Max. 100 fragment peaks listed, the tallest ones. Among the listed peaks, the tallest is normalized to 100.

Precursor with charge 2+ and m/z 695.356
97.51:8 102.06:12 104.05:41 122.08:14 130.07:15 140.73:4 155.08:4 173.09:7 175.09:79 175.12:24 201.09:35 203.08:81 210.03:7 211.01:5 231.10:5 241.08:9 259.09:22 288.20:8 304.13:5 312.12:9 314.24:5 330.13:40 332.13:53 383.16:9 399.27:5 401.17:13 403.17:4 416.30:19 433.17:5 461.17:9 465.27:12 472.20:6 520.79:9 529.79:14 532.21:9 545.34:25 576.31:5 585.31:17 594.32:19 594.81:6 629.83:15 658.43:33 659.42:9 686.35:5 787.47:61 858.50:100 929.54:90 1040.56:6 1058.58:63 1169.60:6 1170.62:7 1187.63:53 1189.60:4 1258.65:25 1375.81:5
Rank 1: MAEEAAELEKLR
Estimated probability: 99%
Chemical formula: C58H100N16O21S; Monoisotopic mass: 1388.6970 Da; Cleavages seen: 11 of 11; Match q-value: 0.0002; Neutral mass: 1388.697 Da; Residues the ladder does not order: none
Ion assignments:
- y1+ +R, 175.12
- y2+ +L, 288.20
- y3+ +K, 416.30
- y4+ +E, 545.34
- y5+ +L, 658.43
- y6+ +E, 787.47
- y7+ +A, 858.50
- y8+ +A, 929.54
- y8++, 465.27
- y9+ +E, 1058.58
- y9++, 529.79
- y10+ +E, 1187.63
- y10++, 594.32
- y11+ +A, 1258.65
- y11++, 629.83
- b2+ +MA, 203.08
- b3+ +E, 332.13
- b4+ +E, 461.17
- b5+ +A, 532.21
- y3-NH3+, 399.27
- y9-H2O++, 520.79
- y10-H2O++, 585.31
- a2+, 175.09
- a3+, 304.13
- parent-H2O++, 686.35
- int. AE-CO, 173.09
- int. AE, 201.09
- int. EE-CO, 231.10
- int. EE-H2O, 241.08
- int. EE, 259.09
- int. AEE-H2O, 312.12
- int. AEE, 330.13
- int. AEEA, 401.17
- imm(E), 102.06
- imm(M), 104.05

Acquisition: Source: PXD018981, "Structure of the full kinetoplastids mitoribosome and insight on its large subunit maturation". Organisms in this study: Leishmania tarentolae and Trypanosoma cruzi cruzi. For digestion, trypsin was used. Run on Q Exactive.